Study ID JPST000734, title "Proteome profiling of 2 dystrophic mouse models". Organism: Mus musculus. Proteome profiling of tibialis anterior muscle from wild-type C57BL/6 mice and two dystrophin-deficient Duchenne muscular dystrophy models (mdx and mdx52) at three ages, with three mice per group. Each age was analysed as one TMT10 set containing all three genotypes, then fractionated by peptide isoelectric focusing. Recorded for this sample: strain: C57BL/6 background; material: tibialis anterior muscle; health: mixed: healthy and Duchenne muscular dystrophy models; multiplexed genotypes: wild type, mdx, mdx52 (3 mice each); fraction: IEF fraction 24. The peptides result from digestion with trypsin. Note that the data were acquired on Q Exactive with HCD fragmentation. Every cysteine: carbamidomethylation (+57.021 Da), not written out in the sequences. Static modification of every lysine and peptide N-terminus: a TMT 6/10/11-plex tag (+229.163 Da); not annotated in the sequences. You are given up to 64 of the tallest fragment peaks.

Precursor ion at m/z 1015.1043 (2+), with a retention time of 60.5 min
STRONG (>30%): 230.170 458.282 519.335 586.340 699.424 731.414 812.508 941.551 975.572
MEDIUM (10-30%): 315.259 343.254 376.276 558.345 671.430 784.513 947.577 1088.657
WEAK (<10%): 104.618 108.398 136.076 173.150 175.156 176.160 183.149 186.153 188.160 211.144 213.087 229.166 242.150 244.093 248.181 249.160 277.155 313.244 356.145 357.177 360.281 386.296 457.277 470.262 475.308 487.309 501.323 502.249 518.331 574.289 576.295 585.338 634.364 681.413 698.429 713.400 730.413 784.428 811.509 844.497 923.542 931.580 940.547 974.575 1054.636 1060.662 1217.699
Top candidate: LDQLIYIPLPDE(+14.02)K 90%
Monoisotopic mass: 2028.1913 Da | Precursor error: +1.4 ppm | Backbone bonds with an ion: 12 of 12 | From protein: Transitional endoplasmic reticulum ATPase (Vcp, Q01853) | Location: 639-651 | Measured neutral mass: 2028.194 Da | Order not shown by the fragments: none
Peak labels: [(136.076, "Imm-Y"), (183.149, "internal-IP-CO"), (211.144, "internal-IP"), (213.087, "internal-PD"), (230.170, "whole tag"), (242.150, "internal-QL"), (244.093, "internal-DQ"), (249.160, "internal-IY-CO"), (277.155, "internal-IY"), (315.259, "a1"), (343.254, "b1"), (356.145, "internal-PDE(+14.02)"), (357.177, "internal-DQL"), (376.276, "y1"), (458.282, "b2"), (470.262, "internal-DQLI"), (501.323, "y2-H2O"), (519.335, "y2"), (558.345, "a3"), (586.340, "b3"), (634.364, "y3"), (671.430, "a4"), (681.413, "b4-H2O"), (699.424, "b4"), (713.400, "y4-H2O"), (731.414, "y4"), (784.513, "a5"), (812.508, "b5"), (844.497, "y5"), (923.542, "y6-H2O"), (941.551, "y6"), (947.577, "a6"), (975.572, "b6"), (1054.636, "y7"), (1060.662, "a7"), (1088.657, "b7"), (1217.699, "y8")]